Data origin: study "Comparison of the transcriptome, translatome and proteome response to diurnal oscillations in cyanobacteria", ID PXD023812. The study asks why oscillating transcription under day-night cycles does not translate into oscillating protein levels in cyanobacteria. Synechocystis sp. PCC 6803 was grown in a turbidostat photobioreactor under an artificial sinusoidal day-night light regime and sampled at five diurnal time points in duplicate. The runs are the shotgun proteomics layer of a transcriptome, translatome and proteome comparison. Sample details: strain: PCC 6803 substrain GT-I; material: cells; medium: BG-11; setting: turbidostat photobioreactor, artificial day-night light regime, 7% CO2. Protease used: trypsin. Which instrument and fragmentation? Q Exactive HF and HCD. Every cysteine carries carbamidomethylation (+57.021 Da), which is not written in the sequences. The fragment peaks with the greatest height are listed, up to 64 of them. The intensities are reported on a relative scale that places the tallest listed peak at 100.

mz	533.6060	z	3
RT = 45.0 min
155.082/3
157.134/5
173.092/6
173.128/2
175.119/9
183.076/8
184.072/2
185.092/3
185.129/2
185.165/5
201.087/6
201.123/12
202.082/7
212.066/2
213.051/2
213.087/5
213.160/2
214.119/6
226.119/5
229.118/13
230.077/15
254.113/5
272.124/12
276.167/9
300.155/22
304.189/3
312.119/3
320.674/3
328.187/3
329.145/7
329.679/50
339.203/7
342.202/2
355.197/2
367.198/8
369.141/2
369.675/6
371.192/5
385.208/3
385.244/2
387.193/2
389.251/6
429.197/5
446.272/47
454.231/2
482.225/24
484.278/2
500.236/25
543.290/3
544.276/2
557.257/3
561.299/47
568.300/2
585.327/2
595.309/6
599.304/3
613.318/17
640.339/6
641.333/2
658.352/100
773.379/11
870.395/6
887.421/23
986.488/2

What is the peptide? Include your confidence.
EAALDIVNDPN(+0.98)GITR
Probability: 99%

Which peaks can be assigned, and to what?
157.134 = int AL-CO; 173.092 = a2+; 175.119 = y1+; 183.076 = b2-H2O+; 185.092 = int DP-CO; 185.129 = int AL; 185.165 = int IV-CO; 201.087 = b2+; 201.123 = int LD-CO; 202.082 = int ND-CO; 213.087 = int DP; 213.160 = int IV; 214.119 = int VN; 229.118 = int LD; 230.077 = int ND; 254.113 = b3-H2O+; 272.124 = b3+; 276.167 = y2+; 300.155 = int ALD; 320.674 = y6-H2O++; 328.187 = int DIV; 329.145 = int VND; 329.679 = y6++; 342.202 = int LDI; 367.198 = b4-H2O+; 371.192 = int AALD; 385.208 = b4+; 387.193 = y7++; 389.251 = y3+; 446.272 = y4+; 482.225 = b5-H2O+; 500.236 = b5+; 543.290 = y5-H2O+; 544.276 = y5-NH3+; 561.299 = y5+; 585.327 = a6+; 595.309 = b6-H2O+; 613.318 = b6+; 640.339 = y6-H2O+; 658.352 = y6+; 773.379 = y7+; 870.395 = y8-NH3+; 887.421 = y8+; 986.488 = y9+